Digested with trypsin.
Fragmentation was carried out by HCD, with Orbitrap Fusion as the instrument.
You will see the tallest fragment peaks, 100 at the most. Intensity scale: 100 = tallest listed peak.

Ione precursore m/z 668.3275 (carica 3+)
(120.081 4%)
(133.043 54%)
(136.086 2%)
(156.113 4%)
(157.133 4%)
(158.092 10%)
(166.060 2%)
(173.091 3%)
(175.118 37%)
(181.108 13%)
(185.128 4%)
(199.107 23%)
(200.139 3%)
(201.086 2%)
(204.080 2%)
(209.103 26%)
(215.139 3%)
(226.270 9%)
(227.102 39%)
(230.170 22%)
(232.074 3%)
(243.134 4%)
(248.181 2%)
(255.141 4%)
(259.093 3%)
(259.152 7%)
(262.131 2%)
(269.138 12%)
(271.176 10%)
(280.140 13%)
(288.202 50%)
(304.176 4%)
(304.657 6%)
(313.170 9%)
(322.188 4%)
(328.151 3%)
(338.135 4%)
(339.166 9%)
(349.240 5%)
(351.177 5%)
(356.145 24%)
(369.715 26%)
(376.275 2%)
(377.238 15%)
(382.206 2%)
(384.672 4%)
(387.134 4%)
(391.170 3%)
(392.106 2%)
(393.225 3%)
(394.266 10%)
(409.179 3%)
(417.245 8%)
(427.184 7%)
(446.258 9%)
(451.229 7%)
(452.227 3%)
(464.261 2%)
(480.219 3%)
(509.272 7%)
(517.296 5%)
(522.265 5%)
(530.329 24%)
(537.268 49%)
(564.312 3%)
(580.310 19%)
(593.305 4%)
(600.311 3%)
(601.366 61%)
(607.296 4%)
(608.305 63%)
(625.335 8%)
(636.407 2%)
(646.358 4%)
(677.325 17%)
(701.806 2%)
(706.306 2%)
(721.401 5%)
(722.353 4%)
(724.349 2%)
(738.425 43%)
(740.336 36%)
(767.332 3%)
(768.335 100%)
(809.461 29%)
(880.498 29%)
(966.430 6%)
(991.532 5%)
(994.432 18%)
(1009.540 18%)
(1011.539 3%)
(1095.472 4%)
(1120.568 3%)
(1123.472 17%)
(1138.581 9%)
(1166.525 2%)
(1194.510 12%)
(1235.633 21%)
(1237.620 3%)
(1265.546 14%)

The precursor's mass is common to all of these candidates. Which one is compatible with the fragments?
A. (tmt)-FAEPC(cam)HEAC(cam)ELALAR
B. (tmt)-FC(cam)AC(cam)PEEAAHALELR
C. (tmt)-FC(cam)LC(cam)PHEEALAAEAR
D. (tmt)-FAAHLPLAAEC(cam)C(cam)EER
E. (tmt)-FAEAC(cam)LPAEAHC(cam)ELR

Choose B, (tmt)-FC(cam)AC(cam)PEEAAHALELR.

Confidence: near certain
Marked peaks: b4 at 768.335 | b3 at 608.305 | y5 at 601.366 | imm C(cam) at 133.043 | y2 at 288.202 | b2 at 537.268 | y6 at 738.425 | int(PE) at 227.102 | y1 at 175.118 | a4 at 740.336 | y8 at 880.498 | y7 at 809.461 | y6++ at 369.715 | int(AH) at 209.103 | int(PEE) at 356.145 | y4 at 530.329 | int(PE-CO) at 199.107 | tag ion at 230.170 | y11 at 1235.633 | a3 at 580.310 | y9 at 1009.540 | b6 at 994.432 | b7 at 1123.472 | b1 at 377.238 | b9 at 1265.546 | int(AAH) at 280.140 | int(AH-CO) at 181.108 | b8 at 1194.510 | y1-NH3 at 158.092 | y2-NH3 at 271.176 | y10 at 1138.581 | y3 at 417.245 | int(PEEA) at 427.184 | int(HALE) at 451.229 | a2 at 509.272 | a6 at 966.430 | a1 at 349.240 | y6-NH3 at 721.401 | y9-H2O at 991.532 | int(AAHA) at 351.177 | int(AL) at 185.128 | a7 at 1095.472 | int(PEE-H2O) at 338.135 | int(C(cam)PE) at 387.134 | imm F at 120.081 | int(LE) at 243.134 | int(HAL) at 322.188 | int(AL-CO) at 157.133 | int(C(cam)A) at 232.074 | int(AHAL) at 393.225 | int(EAAH) at 409.179 | y10-H2O at 1120.568 | int(EE) at 259.093 | int(LE-CO) at 215.139 | int(EA-CO) at 173.091 | int(C(cam)AC(cam)) at 392.106 | int(C(cam)A-CO) at 204.080 | b10++ at 701.806 | int(EA) at 201.086